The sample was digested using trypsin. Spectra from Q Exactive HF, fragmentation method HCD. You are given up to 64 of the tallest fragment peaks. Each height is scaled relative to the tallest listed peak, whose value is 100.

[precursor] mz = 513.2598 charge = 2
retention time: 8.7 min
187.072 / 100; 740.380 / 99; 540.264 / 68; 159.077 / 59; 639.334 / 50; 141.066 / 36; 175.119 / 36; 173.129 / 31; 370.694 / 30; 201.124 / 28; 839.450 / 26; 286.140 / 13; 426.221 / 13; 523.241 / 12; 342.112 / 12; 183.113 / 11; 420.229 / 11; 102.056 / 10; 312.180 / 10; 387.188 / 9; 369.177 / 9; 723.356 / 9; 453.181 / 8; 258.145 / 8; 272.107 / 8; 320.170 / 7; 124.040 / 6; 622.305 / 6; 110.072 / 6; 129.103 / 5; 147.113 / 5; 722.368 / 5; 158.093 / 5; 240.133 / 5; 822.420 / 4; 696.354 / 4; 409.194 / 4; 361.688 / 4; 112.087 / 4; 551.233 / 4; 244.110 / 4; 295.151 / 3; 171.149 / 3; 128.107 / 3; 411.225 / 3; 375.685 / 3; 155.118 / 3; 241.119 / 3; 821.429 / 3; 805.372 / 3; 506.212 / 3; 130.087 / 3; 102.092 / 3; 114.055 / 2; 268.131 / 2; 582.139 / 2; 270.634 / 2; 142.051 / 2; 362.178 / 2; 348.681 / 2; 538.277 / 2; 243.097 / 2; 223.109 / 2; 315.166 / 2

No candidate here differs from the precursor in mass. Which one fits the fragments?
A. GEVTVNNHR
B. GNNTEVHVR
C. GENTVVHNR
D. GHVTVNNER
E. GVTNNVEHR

Select A (GEVTVNNHR). Looking at matched b and y ions, we get 14 for A, 1 for B, 6 for C, 3 for D and 3 for E.

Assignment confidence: 99%
Fragment matches: 187.072 b2, 740.380 y6, 540.264 y4, 159.077 a2, 639.334 y5, 175.119 y1, 173.129 int(VT-CO), 370.694 y6 2+, 201.124 int(VT), 839.450 y7, 286.140 b3, 426.221 y3, 523.241 y4-NH3, 183.113 int(VT-H2O), 420.229 y7 2+, 102.056 imm(E), 312.180 y2, 387.188 b4, 369.177 b4-H2O, 723.356 y6-NH3, 258.145 a3, 320.170 y5 2+, 622.305 y5-NH3, 110.072 imm(H), 722.368 y6-H2O, 158.093 y1-NH3, 822.420 y7-NH3, 409.194 y3-NH3, 361.688 y6-H2O 2+, 112.087 imm(R-NH3), 295.151 y2-NH3, 411.225 y7-H2O 2+, 268.131 b3-H2O, 270.634 y4 2+, 362.178 y6-NH3 2+, 315.166 int(TVN)